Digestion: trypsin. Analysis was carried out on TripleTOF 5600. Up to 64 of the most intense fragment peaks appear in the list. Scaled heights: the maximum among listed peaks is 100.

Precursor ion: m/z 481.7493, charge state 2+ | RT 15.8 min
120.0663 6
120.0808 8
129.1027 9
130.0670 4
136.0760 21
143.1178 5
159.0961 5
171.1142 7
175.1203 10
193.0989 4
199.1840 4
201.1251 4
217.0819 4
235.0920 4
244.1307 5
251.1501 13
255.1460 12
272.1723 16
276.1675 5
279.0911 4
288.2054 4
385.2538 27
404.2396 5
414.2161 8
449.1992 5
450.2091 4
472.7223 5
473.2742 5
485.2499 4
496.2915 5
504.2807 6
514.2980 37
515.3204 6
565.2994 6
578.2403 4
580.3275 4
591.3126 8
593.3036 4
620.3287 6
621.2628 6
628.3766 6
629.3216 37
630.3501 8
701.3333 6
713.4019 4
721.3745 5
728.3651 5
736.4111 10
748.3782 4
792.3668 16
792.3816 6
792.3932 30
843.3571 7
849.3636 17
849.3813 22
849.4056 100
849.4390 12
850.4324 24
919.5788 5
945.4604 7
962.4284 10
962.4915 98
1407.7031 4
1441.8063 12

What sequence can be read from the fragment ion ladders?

The precursor is at m/z 481.7493, its charge is 2+, and its neutral mass is 961.484 Da.

y-ion series, C-terminus onward, starting at 19.018 (water plus a proton):
y1 175.1203: +156.1025 = R
y2 272.1723: +97.0520 = P
y3 385.2538: +113.0815 = L/I
y4 514.2980: +129.0442 = E
y5 629.3216: +115.0236 = D
y6 792.3932: +163.0716 = Y
y7 849.4056: +57.0124 = G
From the last y ion to the whole peptide (MH+): 113.09 = L/I

b ladder from the N-terminus, baseline proton = 1.007:
b2 171.1142: +170.1069 = a gap (could be A + V, or G + L/I, in either order)
b4 449.1992: +278.0850 = a gap (could be D + Y, or M + M(+15.99), in either order)
b5 578.2403: +129.0411 = E
Whole peptide (MH+, less water) minus the last b ion: 366.24 = a stretch that the mass alone does not identify

Matched to IGYDELPR, 961.487 Da calc. These steps cannot tell L from I.

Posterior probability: 99%
Assigned peaks: y7 849.4056, p 962.4915, y5 629.3216, y4 514.2980, y6 792.3932, y3 385.2538, immonium Y 136.0760, y2 272.1723, y2-NH3 255.1460, y1 175.1203, b2 171.1142, y4-H2O 496.2915, a2 143.1178, b4 449.1992, b5 578.2403